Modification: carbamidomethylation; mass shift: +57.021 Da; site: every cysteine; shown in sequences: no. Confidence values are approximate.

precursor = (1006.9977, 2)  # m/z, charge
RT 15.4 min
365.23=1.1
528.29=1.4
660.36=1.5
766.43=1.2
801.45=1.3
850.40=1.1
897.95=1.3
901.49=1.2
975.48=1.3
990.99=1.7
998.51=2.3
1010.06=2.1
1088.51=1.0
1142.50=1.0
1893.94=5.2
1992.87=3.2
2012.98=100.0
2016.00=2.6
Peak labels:
660.36: y7
365.23: b3 +HKV
528.29: b4 +Y
1088.51: b9
897.95: b16 2+
1893.94: b17 +V
2012.98: precursor
Suggested sequence: HKVYACEVTHQGLSSPVT
Assignment confidence: probable, 90%
Modifications: only the fixed ones; Error: +1.1 ppm; Explained intensity: 85%; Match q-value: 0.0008; Peptide ends: one end was not made by the enzyme; Residues whose order the peaks leave open: H1-V3, A5-T9, H10-Q11, G12-P16

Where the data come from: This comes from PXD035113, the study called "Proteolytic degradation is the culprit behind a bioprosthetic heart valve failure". The sample originates from Homo sapiens. Proteins were subjected to digestion with trypsin. The mass spectrometer used for acquisition was maXis.